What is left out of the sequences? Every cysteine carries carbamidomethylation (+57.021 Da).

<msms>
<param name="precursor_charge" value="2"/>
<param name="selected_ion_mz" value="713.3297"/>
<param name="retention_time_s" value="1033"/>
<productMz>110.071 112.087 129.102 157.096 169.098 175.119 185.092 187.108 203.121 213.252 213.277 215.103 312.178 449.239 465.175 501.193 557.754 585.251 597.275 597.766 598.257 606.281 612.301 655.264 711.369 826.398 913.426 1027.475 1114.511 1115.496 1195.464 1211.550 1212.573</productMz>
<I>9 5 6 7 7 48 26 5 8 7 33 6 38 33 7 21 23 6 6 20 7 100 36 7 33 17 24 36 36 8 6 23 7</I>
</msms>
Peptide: VDPSNSDVYHHR
Conf.: very high
Mods: none; Elemental formula: C60H88N20O21; Calculated monoisotopic mass: 1424.6433 Da; Mass error: +1.1 ppm; Taxon: Dreissena polymorpha; Residues the ladder does not order: V1-D2
Interpreted peaks: 110.071 [Imm-H]; 112.087 [Imm-R-NH3]; 157.096 [int. PS-CO]; 175.119 [y1]; 185.092 [int. PS]; 187.108 [a2]; 215.103 [b2]; 312.178 [y2]; 449.239 [y3]; 501.193 [int. PSNSD]; 557.754 [b10(2+)]; 597.275 [y10-H2O(2+)]; 597.766 [y10-NH3(2+)]; 606.281 [y10(2+)]; 612.301 [y4]; 711.369 [y5]; 826.398 [y6]; 913.426 [y7]; 1027.475 [y8]; 1114.511 [y9]; 1211.550 [y10]

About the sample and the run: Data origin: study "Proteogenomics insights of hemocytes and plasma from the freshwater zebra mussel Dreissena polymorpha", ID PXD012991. The sample under study is from Dreissena polymorpha. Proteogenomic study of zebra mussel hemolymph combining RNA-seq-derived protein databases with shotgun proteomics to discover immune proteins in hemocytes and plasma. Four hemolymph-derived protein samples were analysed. The proteins were cleaved with trypsin. Data were collected on Q Exactive.